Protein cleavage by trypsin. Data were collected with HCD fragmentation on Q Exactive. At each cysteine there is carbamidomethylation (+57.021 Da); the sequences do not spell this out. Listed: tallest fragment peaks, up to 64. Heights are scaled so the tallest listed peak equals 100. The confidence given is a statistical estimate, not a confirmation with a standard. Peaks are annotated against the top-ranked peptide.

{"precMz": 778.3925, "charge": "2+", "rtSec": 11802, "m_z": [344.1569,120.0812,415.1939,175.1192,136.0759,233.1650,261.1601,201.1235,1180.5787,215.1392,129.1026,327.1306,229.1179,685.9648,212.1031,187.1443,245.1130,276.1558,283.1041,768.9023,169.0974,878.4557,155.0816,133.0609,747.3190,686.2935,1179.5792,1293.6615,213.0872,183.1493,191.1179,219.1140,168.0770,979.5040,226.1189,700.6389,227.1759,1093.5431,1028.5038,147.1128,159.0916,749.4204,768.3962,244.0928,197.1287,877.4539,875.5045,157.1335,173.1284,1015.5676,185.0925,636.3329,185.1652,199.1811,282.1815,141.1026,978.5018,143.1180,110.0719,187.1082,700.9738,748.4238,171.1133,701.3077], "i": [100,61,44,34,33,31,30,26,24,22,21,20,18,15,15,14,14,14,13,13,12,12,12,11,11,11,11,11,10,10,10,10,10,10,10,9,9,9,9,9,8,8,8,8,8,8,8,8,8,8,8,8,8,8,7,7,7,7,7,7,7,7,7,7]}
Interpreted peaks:
120.08	immonium F
133.06	y_1+
201.12	a_2+
212.10	int PGG
226.12	int APG
229.12	b_2+
282.18	int PAL
327.13	y_4-NH3+
344.16	y_4+
415.19	y_5+
1028.50	b_9+
First choice: DLFDQQPALIAPGGN (near certain, 99%)
PTMs: none | Bond coverage: 5 of 14 | Neutral mass: 1554.770 Da | Cleavage: one end was not made by the enzyme | Stretches of unproven order: D1-L2, F3-L9, P12-G14